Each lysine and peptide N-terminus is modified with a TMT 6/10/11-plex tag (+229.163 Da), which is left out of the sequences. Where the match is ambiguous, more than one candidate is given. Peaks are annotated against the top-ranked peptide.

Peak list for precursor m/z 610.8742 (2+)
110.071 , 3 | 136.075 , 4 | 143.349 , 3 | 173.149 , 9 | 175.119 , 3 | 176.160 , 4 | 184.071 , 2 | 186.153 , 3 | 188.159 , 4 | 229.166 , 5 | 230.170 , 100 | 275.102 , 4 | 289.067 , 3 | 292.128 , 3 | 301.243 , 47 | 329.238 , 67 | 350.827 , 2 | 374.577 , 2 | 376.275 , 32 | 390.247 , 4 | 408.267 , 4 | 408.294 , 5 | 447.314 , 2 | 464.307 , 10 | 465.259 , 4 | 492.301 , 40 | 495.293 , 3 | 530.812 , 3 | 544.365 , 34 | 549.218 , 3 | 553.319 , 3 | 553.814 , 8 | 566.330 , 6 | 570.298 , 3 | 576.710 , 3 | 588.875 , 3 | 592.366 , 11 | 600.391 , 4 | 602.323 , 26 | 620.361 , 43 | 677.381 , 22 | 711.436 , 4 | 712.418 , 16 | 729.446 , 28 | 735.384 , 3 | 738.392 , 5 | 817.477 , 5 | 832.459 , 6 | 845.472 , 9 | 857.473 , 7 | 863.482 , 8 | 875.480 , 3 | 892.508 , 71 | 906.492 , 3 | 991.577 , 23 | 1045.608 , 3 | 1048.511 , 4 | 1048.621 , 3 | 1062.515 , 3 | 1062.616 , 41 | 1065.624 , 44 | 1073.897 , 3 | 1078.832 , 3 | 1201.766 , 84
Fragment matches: {"imm(Y)": 136.08, "intact tag": 230.17, "int. YQ": 292.13, "a(1)+": 301.24, "b(1)+": 329.24, "y(1)+": 376.28, "y(2)+": 447.31, "a(2)+": 464.31, "b(2)+": 492.30, "y(3)+": 544.37, "a(3)+": 592.37, "b(3)+": 620.36, "b(4)+": 677.38, "y(5)-NH3+": 712.42, "y(5)+": 729.45, "a(6)+": 817.48, "b(6)+": 845.47, "y(6)-NH3+": 875.48, "y(6)+": 892.51}
Peptide: VYQGPAK (prob. 0.99)
Modified residues: only the fixed ones; Precursor error: +0.6 ppm; Bond coverage: 6 of 6; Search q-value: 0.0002; Neutral mass: 1219.734 Da; Residues whose order the peaks leave open: none

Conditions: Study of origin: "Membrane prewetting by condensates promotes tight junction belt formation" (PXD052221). The sample was obtained from Canis lupus familiaris. Recorded for this sample: strain: MDCK-II. The digestion used trypsin. Spectra were acquired on Orbitrap Fusion Lumos.